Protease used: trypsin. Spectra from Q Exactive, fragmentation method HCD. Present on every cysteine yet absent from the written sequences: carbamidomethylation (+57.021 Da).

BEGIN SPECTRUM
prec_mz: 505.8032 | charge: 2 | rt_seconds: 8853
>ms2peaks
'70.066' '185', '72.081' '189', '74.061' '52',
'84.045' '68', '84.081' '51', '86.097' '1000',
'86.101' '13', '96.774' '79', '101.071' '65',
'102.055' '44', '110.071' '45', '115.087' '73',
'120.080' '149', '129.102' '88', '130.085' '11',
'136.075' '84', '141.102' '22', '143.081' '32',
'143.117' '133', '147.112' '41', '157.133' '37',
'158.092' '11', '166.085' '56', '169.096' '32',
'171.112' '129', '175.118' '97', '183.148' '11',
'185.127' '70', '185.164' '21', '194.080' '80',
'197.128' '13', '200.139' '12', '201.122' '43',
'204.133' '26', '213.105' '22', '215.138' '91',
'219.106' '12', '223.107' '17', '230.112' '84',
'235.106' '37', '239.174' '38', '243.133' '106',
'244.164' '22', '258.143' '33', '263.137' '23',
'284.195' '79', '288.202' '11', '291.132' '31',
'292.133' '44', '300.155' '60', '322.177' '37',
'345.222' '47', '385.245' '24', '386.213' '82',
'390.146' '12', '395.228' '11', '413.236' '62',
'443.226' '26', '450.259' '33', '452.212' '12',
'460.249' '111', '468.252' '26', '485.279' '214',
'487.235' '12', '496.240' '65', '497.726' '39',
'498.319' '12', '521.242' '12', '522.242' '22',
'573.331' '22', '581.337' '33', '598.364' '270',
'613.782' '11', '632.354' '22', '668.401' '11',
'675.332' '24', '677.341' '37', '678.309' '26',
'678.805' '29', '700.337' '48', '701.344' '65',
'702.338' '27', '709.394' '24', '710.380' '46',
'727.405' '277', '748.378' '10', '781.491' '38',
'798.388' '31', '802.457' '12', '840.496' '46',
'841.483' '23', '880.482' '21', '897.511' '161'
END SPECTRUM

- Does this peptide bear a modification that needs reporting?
  No modifications to list.

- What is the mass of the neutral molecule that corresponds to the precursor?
  1009.592 Da [(m/z − 1.00728) × 2].

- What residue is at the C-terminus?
  Asparagine, written N.

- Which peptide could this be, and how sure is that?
  LGLELVRPN, 99%

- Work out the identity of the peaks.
  70.066,P immonium
72.081,V immonium
84.045,E-H2O immonium
86.097,L/I immonium
102.055,E immonium
143.117,a2
171.112,b2
215.138,int(LE-CO)
230.112,y2
243.133,int(LE)
284.195,b3
300.155,int(GLE)
385.245,a4
386.213,y3
395.228,b4-H2O
413.236,b4
468.252,y4-NH3
485.279,y4
581.337,y5-NH3
598.364,y5
709.394,y6-H2O
710.380,y6-NH3
727.405,y6
781.491,b7
840.496,y7
880.482,y8-NH3
897.511,y8